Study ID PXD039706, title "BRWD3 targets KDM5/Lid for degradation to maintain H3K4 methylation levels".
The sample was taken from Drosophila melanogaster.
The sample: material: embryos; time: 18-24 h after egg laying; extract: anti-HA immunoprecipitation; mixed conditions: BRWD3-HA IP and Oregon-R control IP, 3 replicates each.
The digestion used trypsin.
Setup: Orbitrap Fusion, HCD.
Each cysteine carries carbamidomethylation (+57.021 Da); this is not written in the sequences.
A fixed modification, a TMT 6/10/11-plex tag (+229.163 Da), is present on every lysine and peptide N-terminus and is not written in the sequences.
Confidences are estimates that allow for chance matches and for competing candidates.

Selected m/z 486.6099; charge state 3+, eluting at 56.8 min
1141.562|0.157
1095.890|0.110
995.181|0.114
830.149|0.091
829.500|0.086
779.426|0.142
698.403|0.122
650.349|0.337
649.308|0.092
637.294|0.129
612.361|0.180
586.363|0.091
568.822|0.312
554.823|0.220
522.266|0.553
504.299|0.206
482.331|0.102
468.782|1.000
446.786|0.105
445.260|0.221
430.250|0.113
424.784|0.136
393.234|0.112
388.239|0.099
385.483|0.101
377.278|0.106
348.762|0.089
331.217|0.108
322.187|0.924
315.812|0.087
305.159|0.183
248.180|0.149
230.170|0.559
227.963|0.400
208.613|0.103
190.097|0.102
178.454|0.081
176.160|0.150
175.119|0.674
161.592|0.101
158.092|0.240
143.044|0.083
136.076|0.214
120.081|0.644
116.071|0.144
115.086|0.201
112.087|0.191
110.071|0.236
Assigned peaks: 175.119 -> y1+ +R; 322.187 -> y2+ +F; 522.266 -> y4+ +AE; 637.294 -> y5+ +D; 468.782 -> b4++; 504.299 -> b5++ +A; 568.822 -> b6++ +E; 158.092 -> y1-NH3+; 305.159 -> y2-NH3+; 112.087 -> imm(R-NH3); 120.081 -> imm(F); 230.170 -> cleaved tag
Top hit: SKFDAEFR
Confidence: confident
Also possible: none close
Formula: C61[13C]8H106N14[15N]2O18
Backbone bonds with an ion: 5 of 7
Species: Drosophila melanogaster
Measured neutral mass: 1456.808 Da